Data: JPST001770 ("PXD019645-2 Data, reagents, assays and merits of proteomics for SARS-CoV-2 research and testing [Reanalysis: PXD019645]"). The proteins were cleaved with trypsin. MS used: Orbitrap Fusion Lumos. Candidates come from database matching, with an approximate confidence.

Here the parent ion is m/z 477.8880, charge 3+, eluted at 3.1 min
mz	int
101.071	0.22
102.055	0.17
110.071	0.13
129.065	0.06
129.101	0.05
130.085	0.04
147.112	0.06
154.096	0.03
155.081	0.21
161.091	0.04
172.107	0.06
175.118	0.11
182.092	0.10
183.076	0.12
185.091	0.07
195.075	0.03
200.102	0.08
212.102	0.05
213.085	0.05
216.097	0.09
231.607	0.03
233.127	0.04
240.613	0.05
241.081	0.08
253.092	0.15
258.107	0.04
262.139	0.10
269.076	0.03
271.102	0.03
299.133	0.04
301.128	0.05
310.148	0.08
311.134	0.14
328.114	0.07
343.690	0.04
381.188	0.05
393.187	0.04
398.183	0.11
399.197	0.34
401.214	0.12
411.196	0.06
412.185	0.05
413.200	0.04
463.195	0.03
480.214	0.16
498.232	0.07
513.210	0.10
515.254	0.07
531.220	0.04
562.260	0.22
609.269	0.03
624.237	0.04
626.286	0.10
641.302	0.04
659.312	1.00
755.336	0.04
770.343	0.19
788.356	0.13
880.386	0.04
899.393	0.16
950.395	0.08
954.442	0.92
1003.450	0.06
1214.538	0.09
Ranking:
- QAQTSQEPYHDK, almost certain, 99%
Modified residues: none; Chemical formula: C60H90N18O23; Monoisotopic mass: 1430.6426 Da; Precursor error: -0.3 ppm; Explained intensity: 62%; Cleavages seen: 8 of 11; Precursor neutral mass: 1430.642 Da
Peak assignments:
- 659.312: y5
- 399.197: y3
- 562.260: y4
- 101.071: a1
- 770.343: y6-H2O
- 102.055: imm(E)
- 899.393: y7-NH3
- 253.092: int. HD
- 311.134: b3-NH3
- 788.356: y6
- 110.071: imm(H)
- 183.076: b2-NH3
- 398.183: int. PYH
- 262.139: y2
- 513.210: int. PYHD
- 626.286: b6-H2O
- 182.092: b2-H2O
- 216.097: int. SQ
- 1214.538: y10-H2O
- 200.102: b2
- 310.148: b3-H2O
- 498.232: b5-H2O
- 147.112: y1
- 1003.450: y8
- 172.107: a2
- 411.196: b4-H2O
- 129.101: y1-H2O
- 301.128: int. YH
- 381.188: y3-H2O
- 412.185: b4-NH3
- 641.302: y5-H2O
- 258.107: int. QE
- 755.336: b7-H2O
- 130.085: y1-NH3